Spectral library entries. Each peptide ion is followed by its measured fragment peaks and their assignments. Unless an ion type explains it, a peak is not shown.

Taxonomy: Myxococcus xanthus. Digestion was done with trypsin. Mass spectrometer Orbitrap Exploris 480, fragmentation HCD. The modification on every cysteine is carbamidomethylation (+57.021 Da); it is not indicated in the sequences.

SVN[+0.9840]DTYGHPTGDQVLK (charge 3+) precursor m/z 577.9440
260.196; 15 (y2) | 302.134; 3 (b3) | 314.098; 3 (internal-N[+0.9840]DT-H2O) | 332.108; 6 (internal-N[+0.9840]DT) | 358.150; 3 (internal-YGH) | 359.265; 2 (y3) | 371.156; 1 (internal-PTGD) | 429.241; 4 (y8(2+))
459.196; 2 (internal-TYGH) | 470.297; 2 (y4-NH3) | 487.323; 6 (y4) | 488.763; 1 (y9-H2O(2+)) | 497.769; 7 (y9(2+)) | 526.280; 7 (y10(2+)) | 598.284; 3 (internal-PTGDQV) | 602.356; 1 (y5)
607.811; 9 (y11(2+)) | 649.324; 2 (y12-H2O(2+)) | 658.334; 15 (y12(2+)) | 706.841; 2 (y13-H2O(2+)) | 707.343; 2 (y13-H2O(2+) M+1) | 715.849; 16 (y13(2+)) | 760.426; 6 (y7) | 764.356; 12 (y14-H2O(2+))
773.363; 100 (y14(2+)) | 822.896; 2 (y15(2+)) | 839.460; 1 (y8-H2O) | 857.473; 57 (y8) | 994.529; 3 (y9) | 1051.554; 7 (y10) | 1214.613; 1 (y11) | 1215.619; 1 (y11 M+1)
Confidence: 0.99

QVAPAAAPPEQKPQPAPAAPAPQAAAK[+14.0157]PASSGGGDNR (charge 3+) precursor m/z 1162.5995
281.161; 6 (b3-H2O) | 282.146; 2 (b3-NH3) | 289.162; 20 (y2) | 299.171; 16 (b3) | 311.171; 7 (internal-APAA) | 379.199; 2 (b4-NH3) | 439.228; 3 (internal-PQAAA) | 450.236; 4 (b5-NH3)
452.213; 1 (internal-PPEQ) | 467.263; 3 (b5) | 521.272; 8 (b6-NH3) | 538.299; 8 (b6) | 580.309; 8 (internal-PPEQK) | 591.328; 2 (b7-H2O) | 592.313; 4 (b7-NH3) | 609.335; 20 (b7)
706.388; 1 (b8) | 749.374; 6 (y16(2+)) | 749.876; 6 (y16(2+) M+1) | 833.419; 6 (y18(2+)) | 833.921; 9 (y18(2+) M+1) | 868.935; 3 (y19(2+)) | 917.406; 12 (y10) | 952.982; 5 (y21(2+))
953.486; 8 (y21(2+) M+1) | 1037.044; 3 (y23(2+)) | 1059.530; 2 (y11) | 1060.531; 2 (b11) | 1130.566; 1 (y12) | 1149.592; 6 (y25(2+)) | 1156.581; 2 (parent-H2O(3+)) | 1156.932; 33 (parent-NH3(3+))
1157.264; 100 (parent-NH3(3+) M+1) | 1205.631; 2 (b26-NH3(2+)) | 1213.633; 4 (y26(2+)) | 1285.699; 2 (b13) | 1390.725; 2 (y29(2+)) | 1430.745; 2 (y30-NH3(2+)) | 1431.237; 5 (y30-NH3(2+) M+1) | 1439.251; 17 (y30(2+))
1474.768; 4 (y31(2+)) | 1497.756; 2 (y16) | 1510.287; 1 (y32(2+)) | 1510.778; 7 (b15) | 1594.336; 3 (y34(2+)) | 1665.856; 4 (y18) | 1904.961; 2 (y21) | 1905.950; 3 (y21 M+1)
Confidence: 0.90

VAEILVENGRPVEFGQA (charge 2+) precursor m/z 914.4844
258.109; 9 (y3-NH3) | 275.136; 10 (y3) | 300.156; 76 (b3) | 314.170; 18 (internal-AEI) | 326.171; 9 (internal-PVE) | 333.156; 11 (internal-FGQ) | 385.245; 17 (a4) | 413.240; 58 (b4)
422.204; 9 (y4) | 427.254; 20 (internal-AEIL) | 498.332; 11 (a5) | 526.326; 43 (b5) | 625.391; 13 (b6) | 747.367; 26 (y7) | 868.465; 14 (b8) | 960.489; 22 (y9)
1074.543; 100 (y10) | 1081.599; 49 (b10) | 1185.583; 10 (y11-H2O) | 1186.544; 15 (y11-NH3) | 1203.577; 97 (y11) | 1277.730; 30 (b12) | 1284.657; 10 (y12-H2O) | 1285.632; 14 (y12-NH3)
1302.644; 84 (y12) | 1415.730; 53 (y13) | 1553.816; 16 (b14) | 1610.866; 17 (b15)
Confidence: 0.99